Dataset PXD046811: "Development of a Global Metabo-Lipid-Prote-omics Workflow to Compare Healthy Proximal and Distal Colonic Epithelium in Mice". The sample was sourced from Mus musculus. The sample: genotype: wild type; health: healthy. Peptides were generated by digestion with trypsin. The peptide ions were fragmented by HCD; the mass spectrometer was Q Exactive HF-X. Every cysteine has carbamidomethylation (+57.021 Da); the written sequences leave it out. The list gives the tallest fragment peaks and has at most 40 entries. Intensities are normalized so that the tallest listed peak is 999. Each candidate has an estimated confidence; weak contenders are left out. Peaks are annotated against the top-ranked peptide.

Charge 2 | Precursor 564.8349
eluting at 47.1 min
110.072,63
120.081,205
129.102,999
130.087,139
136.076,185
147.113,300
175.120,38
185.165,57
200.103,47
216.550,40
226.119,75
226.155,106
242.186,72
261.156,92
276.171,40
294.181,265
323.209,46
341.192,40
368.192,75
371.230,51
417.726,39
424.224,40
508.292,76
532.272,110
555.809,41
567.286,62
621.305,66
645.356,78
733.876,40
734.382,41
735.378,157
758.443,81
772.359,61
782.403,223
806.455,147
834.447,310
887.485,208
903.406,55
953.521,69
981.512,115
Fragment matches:
y1-H2O: 129.102
y1-NH3: 130.087
y1: 147.113
int(AAG): 200.103
b2: 242.186
b3: 371.230
y10++: 508.292
y6: 532.272
y7: 645.356
y8: 758.443
y9: 887.485
Call: LKELIGEAAGK
Confidence: secure, 98%
Modifications: none
Chemical formula: C50H89N13O16
Theoretical neutral mass: 1127.6550 Da
Error: +0.2 ppm
Share of listed intensity explained: 44%
Bonds covered: 6 of 10
From protein: Argininosuccinate lyase (Asl, Q91YI0)
Residues: 96-106
Taxon: Mus musculus
Measured neutral mass: 1127.655 Da
Order taken from the database: G6-G10